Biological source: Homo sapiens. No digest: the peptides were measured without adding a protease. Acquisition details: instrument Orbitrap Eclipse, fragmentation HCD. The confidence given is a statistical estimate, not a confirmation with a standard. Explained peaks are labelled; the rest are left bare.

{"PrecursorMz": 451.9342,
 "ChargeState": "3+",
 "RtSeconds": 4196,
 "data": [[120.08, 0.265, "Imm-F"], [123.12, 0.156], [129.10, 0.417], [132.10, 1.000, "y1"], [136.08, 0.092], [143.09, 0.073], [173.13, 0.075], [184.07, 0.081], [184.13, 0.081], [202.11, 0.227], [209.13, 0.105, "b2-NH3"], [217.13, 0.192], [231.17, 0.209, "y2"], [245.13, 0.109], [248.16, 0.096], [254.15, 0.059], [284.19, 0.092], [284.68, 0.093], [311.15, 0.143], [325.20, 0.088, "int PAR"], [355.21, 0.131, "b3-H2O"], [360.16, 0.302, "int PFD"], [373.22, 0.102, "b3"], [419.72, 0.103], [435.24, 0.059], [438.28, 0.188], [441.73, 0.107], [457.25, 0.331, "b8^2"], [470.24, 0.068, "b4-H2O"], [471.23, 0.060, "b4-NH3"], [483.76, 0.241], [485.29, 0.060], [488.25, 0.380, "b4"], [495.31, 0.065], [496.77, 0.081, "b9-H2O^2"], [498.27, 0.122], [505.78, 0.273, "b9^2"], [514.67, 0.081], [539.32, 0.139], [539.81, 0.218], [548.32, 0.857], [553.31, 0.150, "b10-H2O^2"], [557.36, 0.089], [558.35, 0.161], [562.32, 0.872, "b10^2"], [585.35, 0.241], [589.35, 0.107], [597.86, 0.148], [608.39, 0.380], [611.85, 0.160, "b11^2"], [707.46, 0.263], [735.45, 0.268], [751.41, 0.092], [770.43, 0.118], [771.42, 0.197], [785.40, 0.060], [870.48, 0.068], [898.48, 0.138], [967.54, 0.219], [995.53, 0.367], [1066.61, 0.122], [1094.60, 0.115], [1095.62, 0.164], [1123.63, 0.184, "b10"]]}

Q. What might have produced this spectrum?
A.
- KPFDPARTPLVL 99%

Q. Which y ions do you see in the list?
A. y1 and y2.